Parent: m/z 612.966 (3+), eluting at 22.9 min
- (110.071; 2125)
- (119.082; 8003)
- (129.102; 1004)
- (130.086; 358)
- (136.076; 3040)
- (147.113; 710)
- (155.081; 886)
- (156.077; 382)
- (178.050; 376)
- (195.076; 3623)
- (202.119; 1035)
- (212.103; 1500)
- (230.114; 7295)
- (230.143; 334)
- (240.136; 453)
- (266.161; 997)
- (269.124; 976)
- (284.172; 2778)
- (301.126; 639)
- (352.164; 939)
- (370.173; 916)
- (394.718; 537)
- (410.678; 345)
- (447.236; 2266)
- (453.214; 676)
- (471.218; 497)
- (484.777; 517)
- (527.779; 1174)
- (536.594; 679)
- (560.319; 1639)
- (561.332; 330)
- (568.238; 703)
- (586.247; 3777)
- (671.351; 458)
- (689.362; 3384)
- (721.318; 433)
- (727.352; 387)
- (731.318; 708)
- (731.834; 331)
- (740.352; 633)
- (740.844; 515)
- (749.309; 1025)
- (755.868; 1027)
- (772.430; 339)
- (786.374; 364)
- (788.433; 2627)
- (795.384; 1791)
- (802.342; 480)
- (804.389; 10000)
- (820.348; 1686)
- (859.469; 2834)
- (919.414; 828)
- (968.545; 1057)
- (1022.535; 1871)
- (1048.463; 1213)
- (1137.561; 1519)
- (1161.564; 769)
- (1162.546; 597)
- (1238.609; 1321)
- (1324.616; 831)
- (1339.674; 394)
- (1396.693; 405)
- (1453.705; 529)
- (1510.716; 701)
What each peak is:
y1 147.11
y2 284.17
y3 447.24
y4 560.32
y5 689.36
y6 788.43
y6^2 394.72
y7 859.47
y8 1022.54
y9 1137.56
y10 1238.61
y12 1396.69
y13 1453.71
y13^2 727.35
y14 1510.72
y14^2 755.87
y15^2 804.39
y15^3 536.59
b2 230.11
y1-18 129.10
y1-17 130.09
y2-18 266.16
y5-18 671.35
y15-18^2 795.38
b2-18 212.10
a2 202.12
int. PG 155.08
int. PGGG 269.12
int. PGGGT 370.17
int. PGGGTT 471.22
H immonium 110.07
Y immonium 136.08
Assignment: TQPGGGTTDYAVEIYHK - 0.99
Mods: none
Elemental formula: C81H121N21O28
Calculated monoisotopic mass: 1835.8690 Da
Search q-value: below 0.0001
Organism: Cellulophaga lytica
Neutral mass: 1835.876 Da
Order not fixed by the main ion series: T1-Q2, G6-T7

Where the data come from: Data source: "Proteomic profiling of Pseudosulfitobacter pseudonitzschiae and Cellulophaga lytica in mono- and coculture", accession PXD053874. The study covers Cellulophaga lytica and Pseudosulfitobacter pseudonitzschiae. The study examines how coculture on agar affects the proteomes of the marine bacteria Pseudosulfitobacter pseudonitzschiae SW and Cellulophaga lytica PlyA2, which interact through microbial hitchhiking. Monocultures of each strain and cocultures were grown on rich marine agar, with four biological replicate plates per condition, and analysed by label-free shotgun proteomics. Recorded for this sample: material: cells from agar colonies; medium: RMAR agar (1.2% agar). The digest was prepared with trypsin. The instrument in this experiment was Orbitrap Exploris 480; ions were fragmented by HCD.